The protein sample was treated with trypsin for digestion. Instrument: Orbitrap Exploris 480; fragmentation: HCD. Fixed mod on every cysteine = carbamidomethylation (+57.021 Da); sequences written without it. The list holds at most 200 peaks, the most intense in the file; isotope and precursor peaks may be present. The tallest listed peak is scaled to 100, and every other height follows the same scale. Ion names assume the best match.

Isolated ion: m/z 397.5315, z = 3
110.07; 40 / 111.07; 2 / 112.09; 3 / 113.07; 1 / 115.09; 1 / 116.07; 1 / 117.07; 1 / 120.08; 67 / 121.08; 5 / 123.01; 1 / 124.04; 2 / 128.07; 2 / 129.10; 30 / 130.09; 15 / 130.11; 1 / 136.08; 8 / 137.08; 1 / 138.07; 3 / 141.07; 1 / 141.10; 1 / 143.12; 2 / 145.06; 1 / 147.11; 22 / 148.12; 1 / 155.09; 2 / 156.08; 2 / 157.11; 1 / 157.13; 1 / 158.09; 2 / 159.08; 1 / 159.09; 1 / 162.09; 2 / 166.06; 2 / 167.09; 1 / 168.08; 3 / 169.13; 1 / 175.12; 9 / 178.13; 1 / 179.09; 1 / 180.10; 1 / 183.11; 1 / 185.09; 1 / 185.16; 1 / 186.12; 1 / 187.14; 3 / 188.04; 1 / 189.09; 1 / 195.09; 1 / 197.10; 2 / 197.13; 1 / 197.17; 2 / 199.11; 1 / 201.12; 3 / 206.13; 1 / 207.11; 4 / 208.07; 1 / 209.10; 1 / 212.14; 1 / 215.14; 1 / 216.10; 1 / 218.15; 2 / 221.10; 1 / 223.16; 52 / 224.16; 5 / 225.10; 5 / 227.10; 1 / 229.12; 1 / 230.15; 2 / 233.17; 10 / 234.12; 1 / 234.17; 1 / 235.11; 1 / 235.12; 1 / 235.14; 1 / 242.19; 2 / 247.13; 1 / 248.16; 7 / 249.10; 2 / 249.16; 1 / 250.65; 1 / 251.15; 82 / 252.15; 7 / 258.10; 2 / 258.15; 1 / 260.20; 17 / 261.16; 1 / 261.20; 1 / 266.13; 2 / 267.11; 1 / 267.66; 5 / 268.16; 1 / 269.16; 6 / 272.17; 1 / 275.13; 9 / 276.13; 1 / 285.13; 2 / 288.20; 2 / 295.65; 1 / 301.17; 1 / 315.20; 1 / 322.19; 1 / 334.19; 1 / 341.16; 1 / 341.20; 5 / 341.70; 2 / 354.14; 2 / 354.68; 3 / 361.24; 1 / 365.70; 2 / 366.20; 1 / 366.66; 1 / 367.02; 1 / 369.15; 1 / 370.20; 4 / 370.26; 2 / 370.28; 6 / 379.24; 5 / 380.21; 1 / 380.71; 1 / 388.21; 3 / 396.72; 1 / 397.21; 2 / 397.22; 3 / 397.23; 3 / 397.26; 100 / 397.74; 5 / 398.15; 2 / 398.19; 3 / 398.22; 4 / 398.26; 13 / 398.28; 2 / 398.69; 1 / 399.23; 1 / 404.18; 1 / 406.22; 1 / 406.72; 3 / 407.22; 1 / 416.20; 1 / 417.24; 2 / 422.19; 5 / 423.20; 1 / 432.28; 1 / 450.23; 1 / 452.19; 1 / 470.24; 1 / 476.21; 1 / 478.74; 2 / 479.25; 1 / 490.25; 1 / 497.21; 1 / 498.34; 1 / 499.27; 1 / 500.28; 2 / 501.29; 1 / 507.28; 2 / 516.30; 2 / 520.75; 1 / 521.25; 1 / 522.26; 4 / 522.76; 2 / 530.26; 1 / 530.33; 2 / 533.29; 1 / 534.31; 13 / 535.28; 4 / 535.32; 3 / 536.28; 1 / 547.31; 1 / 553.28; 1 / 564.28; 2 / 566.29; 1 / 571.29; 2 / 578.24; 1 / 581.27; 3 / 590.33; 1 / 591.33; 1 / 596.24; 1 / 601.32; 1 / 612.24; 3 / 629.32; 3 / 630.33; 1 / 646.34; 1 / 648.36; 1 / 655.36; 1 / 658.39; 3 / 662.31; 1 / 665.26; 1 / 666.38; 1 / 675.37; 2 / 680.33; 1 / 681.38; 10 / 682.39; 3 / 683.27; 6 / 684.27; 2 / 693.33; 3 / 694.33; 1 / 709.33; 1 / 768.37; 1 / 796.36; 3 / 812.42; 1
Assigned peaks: 110.07 [Imm-H], 111.07 [Imm-H isotope], 116.07 [y2-NH3(2+)], 120.08 [Imm-F], 121.08 [Imm-F isotope], 129.10 [y1-H2O], 130.09 [y1-NH3], 130.11 [y1-H2O isotope], 147.11 [y1], 148.12 [y1 isotope], 207.11 [a2], 230.15 [y2-H2O], 235.11 [b2], 248.16 [y2], 249.16 [y2 isotope], 369.15 [int(SGSH)], 406.72 [y7(2+)], 407.22 [y7(2+) isotope], 432.28 [y4], 450.23 [y8(2+)], 452.19 [int(HQDA)], 478.74 [y9(2+)], 479.25 [y9(2+) isotope], 522.26 [y10(2+)], 522.76 [y10(2+) isotope], 547.31 [y5], 675.37 [y6], 812.42 [y7]
Proposed sequence: FSGSHQDAITK (high, 95%)
Chemical formula: C51H79N15O18
Precursor error: -0.1 ppm
Share of listed intensity explained: 27%
Backbone bonds with an ion: 9 of 10
Residues whose order the peaks leave open: A8-I9